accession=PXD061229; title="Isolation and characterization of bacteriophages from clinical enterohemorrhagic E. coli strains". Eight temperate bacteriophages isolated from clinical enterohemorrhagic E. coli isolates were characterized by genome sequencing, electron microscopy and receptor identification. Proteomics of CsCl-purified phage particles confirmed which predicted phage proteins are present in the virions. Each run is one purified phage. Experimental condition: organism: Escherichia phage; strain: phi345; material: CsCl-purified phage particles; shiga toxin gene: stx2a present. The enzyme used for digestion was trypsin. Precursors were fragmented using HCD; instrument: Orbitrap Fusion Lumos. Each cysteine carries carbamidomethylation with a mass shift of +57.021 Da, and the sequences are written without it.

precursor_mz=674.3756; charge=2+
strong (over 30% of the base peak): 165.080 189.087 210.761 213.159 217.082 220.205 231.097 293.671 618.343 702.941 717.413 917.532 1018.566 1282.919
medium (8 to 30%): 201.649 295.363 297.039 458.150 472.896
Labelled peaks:
189.09: a2
213.16: int LV
217.08: b2
618.34: y6
717.41: y7
917.53: y9
1018.57: y10
Potential peptides:
* SEITSLVTAEAVK, high
Calculated mass: 1346.7293 Da; Mass error: +5.4 ppm; Matched intensity: 53%; Cleavages seen: 5 of 12; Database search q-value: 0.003; Order not fixed by the main ion series: S1-E2, S5-L6, T8-K13